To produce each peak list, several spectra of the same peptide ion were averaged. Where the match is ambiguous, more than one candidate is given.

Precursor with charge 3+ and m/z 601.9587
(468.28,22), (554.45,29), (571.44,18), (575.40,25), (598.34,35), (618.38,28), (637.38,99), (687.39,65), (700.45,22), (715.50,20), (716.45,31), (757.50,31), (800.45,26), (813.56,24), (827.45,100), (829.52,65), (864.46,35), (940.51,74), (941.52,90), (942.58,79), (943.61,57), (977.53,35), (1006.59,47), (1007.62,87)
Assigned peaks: 864.46 y8+; 977.53 y9+ +L; 598.34 b5+; 827.45 b7+ +TQ; 940.51 b8+ +L; 829.52 b15++; 618.38 y6-H2O+
Ranking: {"LSHEMTQLLDPSGTM[Oxidation]K": "probable"}
Modifications: oxidation on M15
Theoretical neutral mass: 1802.8543 Da
Share of listed intensity explained: 32%
Cleavages seen: 4 of 15
Order taken from the database: L1-M5, T6-Q7, L9-M15

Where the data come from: The sample is from Zea mays. Note that fragmentation was by HCD. Low-resolution MS/MS; allow 0.5 m/z on fragment masses.